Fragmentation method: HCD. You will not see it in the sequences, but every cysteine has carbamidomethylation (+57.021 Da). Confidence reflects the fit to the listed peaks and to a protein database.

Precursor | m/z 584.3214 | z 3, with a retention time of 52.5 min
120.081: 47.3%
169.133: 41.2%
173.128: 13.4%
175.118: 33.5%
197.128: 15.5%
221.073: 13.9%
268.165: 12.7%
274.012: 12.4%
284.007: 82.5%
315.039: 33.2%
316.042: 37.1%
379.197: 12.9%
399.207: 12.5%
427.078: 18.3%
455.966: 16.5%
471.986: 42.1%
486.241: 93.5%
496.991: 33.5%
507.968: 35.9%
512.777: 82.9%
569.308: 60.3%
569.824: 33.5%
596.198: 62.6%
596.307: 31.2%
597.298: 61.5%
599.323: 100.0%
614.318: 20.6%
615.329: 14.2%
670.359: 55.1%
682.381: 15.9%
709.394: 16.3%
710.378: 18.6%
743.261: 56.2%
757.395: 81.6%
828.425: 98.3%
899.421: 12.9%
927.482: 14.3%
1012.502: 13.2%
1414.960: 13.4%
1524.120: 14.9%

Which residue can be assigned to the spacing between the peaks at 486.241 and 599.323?
Taking the difference yields 113.082, in agreement with leucine or isoleucine (L/I), residue mass 113.084.

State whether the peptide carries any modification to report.
Modifications to report: none.

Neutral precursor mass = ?
Evaluating 3 × (m/z − 1.00728) gives 1749.942 Da.

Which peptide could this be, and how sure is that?
PRMQTLPVASALSSHR, 90%

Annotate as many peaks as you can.
PV-CO internal	169.133
y1	175.118
PV internal	197.128
PVA internal	268.165
y7++	379.197
y3	399.207
y4	486.241
y10++	512.777
y5	599.323
y6	670.359
y7	757.395
y8	828.425